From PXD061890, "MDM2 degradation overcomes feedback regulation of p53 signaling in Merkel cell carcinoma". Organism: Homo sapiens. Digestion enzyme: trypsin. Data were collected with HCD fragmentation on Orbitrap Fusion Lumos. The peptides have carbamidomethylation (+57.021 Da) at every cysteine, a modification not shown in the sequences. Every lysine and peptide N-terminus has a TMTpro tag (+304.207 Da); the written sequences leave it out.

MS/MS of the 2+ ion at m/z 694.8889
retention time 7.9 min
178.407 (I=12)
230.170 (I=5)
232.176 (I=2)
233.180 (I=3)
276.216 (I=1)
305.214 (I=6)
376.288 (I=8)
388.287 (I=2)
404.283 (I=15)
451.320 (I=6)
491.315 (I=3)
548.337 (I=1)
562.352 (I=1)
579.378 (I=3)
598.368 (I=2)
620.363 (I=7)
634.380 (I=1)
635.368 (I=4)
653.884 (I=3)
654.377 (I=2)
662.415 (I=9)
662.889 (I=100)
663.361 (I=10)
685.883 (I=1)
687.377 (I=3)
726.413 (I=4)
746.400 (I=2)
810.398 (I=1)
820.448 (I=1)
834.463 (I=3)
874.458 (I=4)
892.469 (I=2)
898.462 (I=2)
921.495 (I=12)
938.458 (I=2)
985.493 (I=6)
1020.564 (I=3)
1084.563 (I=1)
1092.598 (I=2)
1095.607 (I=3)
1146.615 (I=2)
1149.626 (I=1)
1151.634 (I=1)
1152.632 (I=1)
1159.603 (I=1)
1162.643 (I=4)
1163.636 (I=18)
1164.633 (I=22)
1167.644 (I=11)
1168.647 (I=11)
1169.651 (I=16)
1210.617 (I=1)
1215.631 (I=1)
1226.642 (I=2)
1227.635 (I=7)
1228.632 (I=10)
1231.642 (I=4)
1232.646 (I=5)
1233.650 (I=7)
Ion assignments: 662.889 (precursor-CH4SO++), 404.283 (b1+), 921.495 (y6-CH4SO+), 663.361 (b4+), 662.415 (y3-CH4SO+), 376.288 (a1+), 305.214 (whole tag), 451.320 (y1+), 985.493 (y6+), 635.368 (a4+), 726.413 (y3+), 874.458 (b6-CH4SO+), 579.378 (y2+), 491.315 (b2+), 834.463 (y5-CH4SO+), 938.458 (b6+), 746.400 (b5-CH4SO+), 898.462 (y5+), 810.398 (b5+), 685.883 (precursor-H2O++), 548.337 (b3+), 562.352 (y2-NH3+)
Potential peptides:
- VSGDM[Oxidation]QK	99%
PTMs: oxidation on M5; Chemical formula: C46[13C]14H103N11[15N]4O19S; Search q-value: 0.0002; Source protein: 14 kDa phosphohistidine phosphatase (PHPT1, Q9NRX4); Protein positions: 60-66; Order not shown by the fragments: none